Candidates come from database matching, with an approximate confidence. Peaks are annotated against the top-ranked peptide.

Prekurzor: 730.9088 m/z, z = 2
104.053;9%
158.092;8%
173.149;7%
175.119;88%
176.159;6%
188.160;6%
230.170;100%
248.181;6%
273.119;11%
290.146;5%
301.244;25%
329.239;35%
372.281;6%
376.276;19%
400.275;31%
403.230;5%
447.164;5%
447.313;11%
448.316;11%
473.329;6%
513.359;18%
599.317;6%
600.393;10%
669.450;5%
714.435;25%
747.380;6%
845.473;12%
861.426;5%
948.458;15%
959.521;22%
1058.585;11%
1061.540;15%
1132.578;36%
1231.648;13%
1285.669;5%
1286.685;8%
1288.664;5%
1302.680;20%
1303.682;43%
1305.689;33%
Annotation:
* 104.053 = imm M
* 158.092 = y1-17
* 175.119 = y1
* 230.170 = cleaved tag
* 273.119 = y2-17
* 290.146 = y2
* 301.244 = a1
* 329.239 = b1
* 372.281 = a2
* 400.275 = b2
* 403.230 = y3
* 447.164 = int. SNMN
* 513.359 = b3
* 599.317 = y5-17
* 600.393 = b4
* 714.435 = b5
* 747.380 = y6
* 845.473 = b6
* 861.426 = y7
* 948.458 = y8
* 959.521 = b7
* 1058.585 = b8
* 1061.540 = y9
* 1132.578 = y10
Suggested sequence: (+229.16)-VALSNMNVIDR (confidence 0.99)
Chemical formula: C59[13C]4H110N17[15N]O19S
Monoisotopic mass: 1459.8020 Da
Precursor mass error: +0.7 ppm
Share of listed intensity explained: 71%
Backbone bonds with an ion: 10 of 10
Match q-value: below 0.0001
Protein's organism: Rattus norvegicus
Neutral mass: 1459.803 Da
Order not shown by the fragments: none

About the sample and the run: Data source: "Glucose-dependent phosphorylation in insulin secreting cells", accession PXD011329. Organism of origin: Rattus norvegicus. The sample: strain: INS-1E; material: cell lysate; medium: Krebs-Ringer bicarbonate HEPES buffer; multiplexed conditions: high glucose 16.7 mM and low glucose 2.5 mM at 5, 30 and 60 min. Peptides were produced with trypsin as the protease. The experiment used LTQ Orbitrap Elite as its mass spectrometer.